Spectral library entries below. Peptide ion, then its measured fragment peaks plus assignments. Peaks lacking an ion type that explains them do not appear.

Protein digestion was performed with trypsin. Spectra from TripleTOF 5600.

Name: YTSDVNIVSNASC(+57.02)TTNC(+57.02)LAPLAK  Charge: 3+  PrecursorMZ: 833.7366
(129.1032 3) [y1-H2O]
(136.0769 4) [imm(Y)]
(147.1145 5) [y1]
(218.1507 8) [y2]
(237.1236 7) [a2]
(265.1191 6) [b2]
(282.1809 8) [int LAP]
(304.1140 4) [int TSD]
(327.2020 5) [int VNI]
(331.2354 4) [y3]
(428.2872 100) [y4]
(442.2286 4) [int DVNI]
(467.1811 6) [b4]
(499.3239 23) [y5]
(538.2457 4) [a5]
(548.2362 3) [b5-H2O]
(566.2433 8) [b5]
(612.4068 8) [y6]
(663.2584 4) [b6-NH3]
(680.2861 7) [b6]
(772.4335 9) [y7]
(775.3686 6) [b7-H2O]
(776.3447 7) [b7-NH3]
(793.3716 25) [b7]
(874.4276 6) [b8-H2O]
(875.4186 3) [b8-NH3]
(886.4716 13) [y8]
(892.4345 16) [b8]
(979.4659 3) [b9]
(987.5225 12) [y9]
(1088.5726 11) [y10]
(1093.5035 3) [b10]
(1164.5452 5) [b11]
(1248.6093 4) [y11]
(1335.6317 7) [y12]
(1595.7072 3) [b15-H2O]
(1607.7483 8) [y15]
(1706.8121 13) [y16]
(1887.7852 5) [b17]
(2000.8658 3) [b18]
(2071.9043 7) [b19]
(2499.1904 10) [prec]
Confidence: 99%

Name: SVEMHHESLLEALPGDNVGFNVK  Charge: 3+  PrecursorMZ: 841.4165
(159.1102 3) [a2]
(187.1090 1) [b2]
(246.1851 1) [y2]
(314.1732 3) [int LEA]
(360.2233 3) [y3]
(525.7462 4) [b9++]
(564.3134 7) [y5]
(580.3137 2) [y11++]
(582.2812 4) [b10++]
(673.3273 2) [b12-H2O++]
(777.4236 3) [y7]
(892.4489 3) [y8]
(919.3713 2) [b8-H2O]
(937.3755 3) [b8]
(949.4691 8) [y9]
(1029.4995 4) [y10-NH3]
(1046.5258 100) [y10]
(1050.4624 3) [b9]
(1159.6078 5) [y11]
(1163.5441 2) [b10]
(1230.6504 1) [y12]
(1292.6102 12) [b11]
(1363.6320 36) [b12]
(1476.7118 25) [b13]
Confidence: 99%